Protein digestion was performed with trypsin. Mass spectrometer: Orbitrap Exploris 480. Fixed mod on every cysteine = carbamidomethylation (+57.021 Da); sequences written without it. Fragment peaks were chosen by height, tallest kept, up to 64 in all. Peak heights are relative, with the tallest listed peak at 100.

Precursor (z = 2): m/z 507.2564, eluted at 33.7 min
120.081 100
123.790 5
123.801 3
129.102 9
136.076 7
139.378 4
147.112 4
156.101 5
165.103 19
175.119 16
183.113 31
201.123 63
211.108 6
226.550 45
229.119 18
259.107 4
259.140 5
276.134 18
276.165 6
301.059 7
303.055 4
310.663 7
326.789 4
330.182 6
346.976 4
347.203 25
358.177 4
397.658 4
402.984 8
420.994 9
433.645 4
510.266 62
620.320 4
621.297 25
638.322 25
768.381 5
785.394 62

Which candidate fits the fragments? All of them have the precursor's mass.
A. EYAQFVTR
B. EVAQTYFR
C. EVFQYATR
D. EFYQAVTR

C
b and y ions with a match: 2 for A, 3 for B, 7 for C and 2 for D.

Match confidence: 0.99
What each peak is: 120.081 (imm. F) | 136.076 (imm. Y) | 175.119 (y(1)) | 201.123 (a(2)) | 211.108 (b(2)-H2O) | 229.119 (b(2)) | 259.140 (y(2)-NH3) | 276.134 (internal FQ) | 276.165 (y(2)) | 310.663 (y(5)-H2O²⁺) | 330.182 (y(3)-NH3) | 347.203 (y(3)) | 358.177 (b(3)-H2O) | 510.266 (y(4)) | 620.320 (y(5)-H2O) | 621.297 (y(5)-NH3) | 638.322 (y(5)) | 768.381 (y(6)-NH3) | 785.394 (y(6))